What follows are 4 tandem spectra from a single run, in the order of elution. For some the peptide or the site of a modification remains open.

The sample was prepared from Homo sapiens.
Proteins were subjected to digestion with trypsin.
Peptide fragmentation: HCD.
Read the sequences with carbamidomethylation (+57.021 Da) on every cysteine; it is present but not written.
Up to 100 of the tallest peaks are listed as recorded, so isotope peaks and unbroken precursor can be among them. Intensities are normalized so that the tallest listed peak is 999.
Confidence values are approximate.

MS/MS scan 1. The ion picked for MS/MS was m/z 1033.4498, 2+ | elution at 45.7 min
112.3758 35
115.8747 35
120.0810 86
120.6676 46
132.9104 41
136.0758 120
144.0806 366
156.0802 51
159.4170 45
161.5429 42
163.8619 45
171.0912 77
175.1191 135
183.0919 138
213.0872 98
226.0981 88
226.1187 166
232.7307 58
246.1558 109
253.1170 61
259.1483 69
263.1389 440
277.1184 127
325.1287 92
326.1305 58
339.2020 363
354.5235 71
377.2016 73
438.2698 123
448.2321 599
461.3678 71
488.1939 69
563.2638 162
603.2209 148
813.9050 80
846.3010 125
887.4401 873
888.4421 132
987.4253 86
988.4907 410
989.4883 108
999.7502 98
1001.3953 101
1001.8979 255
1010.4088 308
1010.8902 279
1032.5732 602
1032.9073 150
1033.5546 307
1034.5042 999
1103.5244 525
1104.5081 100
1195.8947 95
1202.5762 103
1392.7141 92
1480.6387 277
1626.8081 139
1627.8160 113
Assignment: (ac)-WNYDQDVDTPNLDAMAR
Match confidence: near certain, 99%
Peak identities:
136.0758  immonium Y
175.1191  y1
246.1558  y2
325.1287  b2-H2O
377.2016  y3
448.2321  y4
488.1939  b3-H2O
563.2638  y5
603.2209  b4-H2O
846.3010  b6-H2O
887.4401  y8
888.4421  y8 iso1
988.4907  y9
989.4883  y9 iso1
1103.5244  y10
1202.5762  y11

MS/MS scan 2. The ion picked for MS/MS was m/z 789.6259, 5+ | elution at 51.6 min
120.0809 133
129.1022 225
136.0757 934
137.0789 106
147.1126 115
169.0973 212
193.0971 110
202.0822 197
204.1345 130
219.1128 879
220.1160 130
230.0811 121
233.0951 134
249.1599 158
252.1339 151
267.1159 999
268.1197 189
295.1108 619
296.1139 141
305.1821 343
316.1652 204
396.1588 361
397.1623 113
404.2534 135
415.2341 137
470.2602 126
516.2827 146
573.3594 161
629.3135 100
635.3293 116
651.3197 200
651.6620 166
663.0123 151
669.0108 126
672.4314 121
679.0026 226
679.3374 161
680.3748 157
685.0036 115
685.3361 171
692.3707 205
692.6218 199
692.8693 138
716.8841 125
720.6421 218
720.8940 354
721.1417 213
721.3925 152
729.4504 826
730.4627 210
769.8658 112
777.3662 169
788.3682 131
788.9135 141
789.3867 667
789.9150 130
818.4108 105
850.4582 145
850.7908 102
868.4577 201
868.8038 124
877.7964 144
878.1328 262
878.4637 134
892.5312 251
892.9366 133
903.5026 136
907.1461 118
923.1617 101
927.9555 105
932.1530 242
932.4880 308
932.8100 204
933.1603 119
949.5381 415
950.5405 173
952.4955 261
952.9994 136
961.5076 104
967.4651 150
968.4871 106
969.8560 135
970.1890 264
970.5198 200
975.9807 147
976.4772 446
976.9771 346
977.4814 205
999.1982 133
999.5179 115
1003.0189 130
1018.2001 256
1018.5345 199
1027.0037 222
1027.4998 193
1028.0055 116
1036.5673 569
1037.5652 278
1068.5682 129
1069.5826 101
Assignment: SNAGKIN(deam)YVFRHYIFNPRKEPVYLSGYGVELAIK
Match confidence: toss-up, 50%
Other contenders: SNAGKINYVFRHYIFNPRKEPVYLSGYGVELAIK selected as M+1 (long shot, 30%); SN(deam)AGKINYVFRHYIFNPRKEPVYLSGYGVELAIK (long shot, 10%)
Peak identities for the leading candidate:
120.0809  immonium F
129.1022  y1-H2O
136.0757  immonium Y
137.0789  immonium Y iso1
147.1126  y1
202.0822  b2
573.3594  y5
672.4314  y6
729.4504  y7
878.1328  b22³⁺
878.4637  b22³⁺ iso1
892.5312  y8
949.5381  y9
950.5405  y9 iso1
970.1890  b24³⁺
970.5198  b24³⁺ iso1
999.1982  b25³⁺
1003.0189  b17-H2O²⁺
1018.2001  b26³⁺
1018.5345  b26³⁺ iso1
1036.5673  y10
1037.5652  y10 iso1

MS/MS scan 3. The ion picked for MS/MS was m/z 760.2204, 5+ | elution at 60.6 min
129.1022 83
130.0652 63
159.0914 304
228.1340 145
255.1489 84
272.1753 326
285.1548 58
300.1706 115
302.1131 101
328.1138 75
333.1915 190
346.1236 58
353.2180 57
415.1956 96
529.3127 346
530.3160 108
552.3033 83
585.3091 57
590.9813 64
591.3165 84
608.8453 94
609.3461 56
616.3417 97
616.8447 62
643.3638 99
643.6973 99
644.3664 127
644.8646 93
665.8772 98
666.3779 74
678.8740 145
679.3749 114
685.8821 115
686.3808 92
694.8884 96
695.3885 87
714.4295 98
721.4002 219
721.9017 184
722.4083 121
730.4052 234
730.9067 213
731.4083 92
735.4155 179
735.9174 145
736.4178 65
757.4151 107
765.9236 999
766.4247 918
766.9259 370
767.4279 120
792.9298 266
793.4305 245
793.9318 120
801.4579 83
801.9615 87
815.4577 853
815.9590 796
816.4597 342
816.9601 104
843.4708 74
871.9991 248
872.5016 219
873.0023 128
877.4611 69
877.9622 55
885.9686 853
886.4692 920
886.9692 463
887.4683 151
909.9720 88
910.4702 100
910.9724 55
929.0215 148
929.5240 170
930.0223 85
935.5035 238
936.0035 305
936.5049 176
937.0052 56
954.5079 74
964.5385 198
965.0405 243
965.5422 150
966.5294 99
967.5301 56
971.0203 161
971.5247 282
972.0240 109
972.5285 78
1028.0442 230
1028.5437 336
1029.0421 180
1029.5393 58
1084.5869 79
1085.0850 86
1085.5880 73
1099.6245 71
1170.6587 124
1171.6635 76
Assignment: WIGPEKGVVHLATAAVLNAVWDLWAKQEGKPVWK
Match confidence: near certain, 99%
Peak identities:
129.1022  y1-H2O
159.0914  immonium W
228.1340  int LN
272.1753  a2
285.1548  int NAV
300.1706  b2
302.1131  int WD
333.1915  y2
415.1956  int WDL
529.3127  y4
530.3160  y4 iso1
552.3033  b10²⁺
590.9813  y14³⁺
591.3165  y14³⁺ iso1
608.8453  b11²⁺
609.3461  b11²⁺ iso1
643.3638  b19³⁺
643.6973  b19³⁺ iso1
644.3664  b12²⁺
644.8646  b12²⁺ iso1
678.8740  y11²⁺
679.3749  y11²⁺ iso1
685.8821  b13-H2O²⁺
686.3808  b13-H2O²⁺ iso1
694.8884  b13²⁺
695.3885  b13²⁺ iso1
714.4295  y6
721.4002  b14-H2O²⁺
721.9017  b14-H2O²⁺ iso1
722.4083  b14-H2O²⁺ iso2
730.4052  b14²⁺
730.9067  b14²⁺ iso1
731.4083  b14²⁺ iso2
735.4155  y12²⁺
735.9174  y12²⁺ iso1
736.4178  y12²⁺ iso2
757.4151  b15-NH3²⁺
765.9236  b15²⁺
766.4247  b15²⁺ iso1
766.9259  b15²⁺ iso2
767.4279  b15²⁺ iso3
792.9298  y13²⁺
793.4305  y13²⁺ iso1
793.9318  y13²⁺ iso2
815.4577  b16²⁺
815.9590  b16²⁺ iso1
816.4597  b16²⁺ iso2
816.9601  b16²⁺ iso3
843.4708  y7
871.9991  b17²⁺
872.5016  b17²⁺ iso1
873.0023  b17²⁺ iso2
877.4611  y14-NH3²⁺
877.9622  y14-NH3²⁺ iso1
885.9686  y14²⁺
886.4692  y14²⁺ iso1
886.9692  y14²⁺ iso2
887.4683  y14²⁺ iso3
929.0215  b18²⁺
929.5240  b18²⁺ iso1
930.0223  b18²⁺ iso2
935.5035  y15²⁺
936.0035  y15²⁺ iso1
936.5049  y15²⁺ iso2
937.0052  y15²⁺ iso3
954.5079  y8-NH3
964.5385  b19²⁺
965.0405  b19²⁺ iso1
965.5422  b19²⁺ iso2
971.0203  y16²⁺
971.5247  y8
972.5285  y8 iso1
1028.0442  y17²⁺
1028.5437  b28³⁺
1084.5869  y18²⁺
1085.0850  y18²⁺ iso1
1085.5880  y18²⁺ iso2
1099.6245  y9
1170.6587  y10
1171.6635  y10 iso1

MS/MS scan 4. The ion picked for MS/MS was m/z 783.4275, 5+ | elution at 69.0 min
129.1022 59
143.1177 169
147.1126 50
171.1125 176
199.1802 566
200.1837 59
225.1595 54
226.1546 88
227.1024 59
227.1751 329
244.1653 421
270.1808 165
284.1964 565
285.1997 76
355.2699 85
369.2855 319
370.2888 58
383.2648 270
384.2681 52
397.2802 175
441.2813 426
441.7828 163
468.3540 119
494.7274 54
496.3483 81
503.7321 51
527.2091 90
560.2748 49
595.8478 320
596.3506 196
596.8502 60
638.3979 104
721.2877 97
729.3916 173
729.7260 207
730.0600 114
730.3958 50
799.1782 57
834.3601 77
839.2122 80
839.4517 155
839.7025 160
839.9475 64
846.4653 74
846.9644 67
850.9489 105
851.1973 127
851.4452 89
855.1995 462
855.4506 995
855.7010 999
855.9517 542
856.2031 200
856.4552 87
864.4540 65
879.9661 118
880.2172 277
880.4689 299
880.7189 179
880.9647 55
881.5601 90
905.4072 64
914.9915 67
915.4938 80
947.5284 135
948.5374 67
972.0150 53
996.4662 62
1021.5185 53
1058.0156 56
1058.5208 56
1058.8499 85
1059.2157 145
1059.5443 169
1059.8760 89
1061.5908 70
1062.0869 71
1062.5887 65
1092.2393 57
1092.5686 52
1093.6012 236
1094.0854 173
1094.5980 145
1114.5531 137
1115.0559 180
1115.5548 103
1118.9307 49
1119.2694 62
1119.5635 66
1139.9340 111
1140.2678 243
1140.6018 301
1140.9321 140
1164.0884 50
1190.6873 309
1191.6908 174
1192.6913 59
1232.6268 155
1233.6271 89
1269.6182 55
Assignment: LLGIVPEANDGHLATLLPM(ox)LHTESALPPDGRPTLLPK
Match confidence: very likely, 90%
Peak identities:
129.1022  y1-H2O
147.1126  y1
199.1802  a2
200.1837  a2 iso1
226.1546  y2-H2O
227.1751  b2
244.1653  y2
270.1808  int GIV
284.1964  b3
285.1997  b3 iso1
369.2855  a4
370.2888  a4 iso1
383.2648  int LGIV
384.2681  int LGIV iso1
397.2802  b4
441.2813  y8²⁺
441.7828  y8²⁺ iso1
468.3540  a5
496.3483  b5
527.2091  int PEAND
595.8478  y11²⁺
596.3506  y11²⁺ iso1
596.8502  y11²⁺ iso2
729.3916  y20³⁺
729.7260  y20³⁺ iso1
730.0600  y20³⁺ iso2
730.3958  y20³⁺ iso3
846.4653  y16²⁺
846.9644  y16²⁺ iso1
881.5601  y8
914.9915  y17²⁺
915.4938  y17²⁺ iso1
1139.9340  y32³⁺
1140.2678  y32³⁺ iso1
1140.6018  y32³⁺ iso2
1140.9321  y32³⁺ iso3
1190.6873  y11
1191.6908  y11 iso1
1192.6913  y11 iso2